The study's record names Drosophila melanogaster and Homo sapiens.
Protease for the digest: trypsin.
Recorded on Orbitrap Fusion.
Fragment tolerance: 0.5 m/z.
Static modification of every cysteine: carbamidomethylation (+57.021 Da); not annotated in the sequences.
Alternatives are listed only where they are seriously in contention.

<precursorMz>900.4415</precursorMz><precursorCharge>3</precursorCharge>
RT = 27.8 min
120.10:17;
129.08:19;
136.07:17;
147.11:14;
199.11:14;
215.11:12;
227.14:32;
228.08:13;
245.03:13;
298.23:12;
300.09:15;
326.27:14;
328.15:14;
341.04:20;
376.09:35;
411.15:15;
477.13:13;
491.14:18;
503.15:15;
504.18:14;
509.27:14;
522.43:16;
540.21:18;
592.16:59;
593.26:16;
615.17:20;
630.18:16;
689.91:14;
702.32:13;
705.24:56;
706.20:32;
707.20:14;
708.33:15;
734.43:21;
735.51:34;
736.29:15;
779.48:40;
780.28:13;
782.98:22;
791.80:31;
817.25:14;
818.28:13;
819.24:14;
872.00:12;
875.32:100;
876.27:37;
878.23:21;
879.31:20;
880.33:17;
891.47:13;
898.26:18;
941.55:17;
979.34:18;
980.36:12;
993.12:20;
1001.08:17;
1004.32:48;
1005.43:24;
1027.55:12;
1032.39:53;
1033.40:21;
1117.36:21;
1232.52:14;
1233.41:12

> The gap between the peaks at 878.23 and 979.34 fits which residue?
Difference 101.11, in line with threonine (T) (residue mass 101.05).

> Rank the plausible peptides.
VAMTHPAAVTTCNLDLEGLITDSNR (99%)

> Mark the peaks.
y8 875.32
y5 592.16
y6 705.24
y19^2 1032.39
y9 1004.32
y8 iso1 876.27
y3 376.09
y6 iso1 706.20
b15^2 791.80
y9 iso1 1005.43
b15-18^2 782.98
y10 1117.36
b9 878.23
b14^2 734.43
b10 979.34
b5 540.21
y4 491.14
b18^2 941.55
y5 iso1 593.26
b7 708.33
y11 1232.52
y7 818.28
b10 iso1 980.36
y11 iso1 1233.41

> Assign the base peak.
m/z: 875.32 | Ion: y8 | Description: the last 8 residues (GLITDSNR), charge 1+

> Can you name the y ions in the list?
y3, y4, y5, y6, y7, y8, y9, y10, y11 and y19.